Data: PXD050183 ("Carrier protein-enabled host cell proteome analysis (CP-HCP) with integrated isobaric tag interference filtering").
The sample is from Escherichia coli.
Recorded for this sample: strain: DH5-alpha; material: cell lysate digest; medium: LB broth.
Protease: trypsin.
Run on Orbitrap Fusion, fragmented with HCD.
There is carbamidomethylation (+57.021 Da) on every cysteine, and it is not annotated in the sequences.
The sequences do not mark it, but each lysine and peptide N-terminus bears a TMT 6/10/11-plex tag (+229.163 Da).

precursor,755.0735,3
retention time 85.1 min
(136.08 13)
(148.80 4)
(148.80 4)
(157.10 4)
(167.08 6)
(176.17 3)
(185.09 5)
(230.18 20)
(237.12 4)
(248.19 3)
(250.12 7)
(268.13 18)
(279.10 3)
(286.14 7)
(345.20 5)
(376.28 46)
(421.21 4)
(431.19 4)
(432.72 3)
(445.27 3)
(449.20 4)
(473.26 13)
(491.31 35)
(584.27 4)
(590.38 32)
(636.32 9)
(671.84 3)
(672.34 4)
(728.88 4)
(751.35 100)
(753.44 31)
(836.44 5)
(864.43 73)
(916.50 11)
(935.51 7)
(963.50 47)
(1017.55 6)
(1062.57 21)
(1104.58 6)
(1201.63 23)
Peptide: DGAYDLVVPSTYYVDK
Confidence: 0.99
Elemental formula: C99[13C]8H161N19[15N]2O32 | Calculated monoisotopic mass: 2262.1826 Da | Explained intensity: 88% | Bonds covered: 14 of 15 | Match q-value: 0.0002 | Taxon: Escherichia coli | Residues whose order the peaks leave open: G2-A3
Annotated peaks: 751.35 = b5, 864.43 = b6, 963.50 = b7, 376.28 = y1, 491.31 = y2, 590.38 = y3, 753.44 = y4, 1201.63 = y8, 1062.57 = b8, 268.13 = int PST-H2O, 473.26 = b3, 136.08 = imm Y, 916.50 = y5, 636.32 = b4, 935.51 = a7, 286.14 = int PST, 167.08 = int PS-H2O, 1104.58 = y7, 1017.55 = y6, 185.09 = int PS, 836.44 = a6, 345.20 = b1, 157.10 = int PS-CO, 449.20 = int PSTY, 279.10 = int YD, 445.27 = a3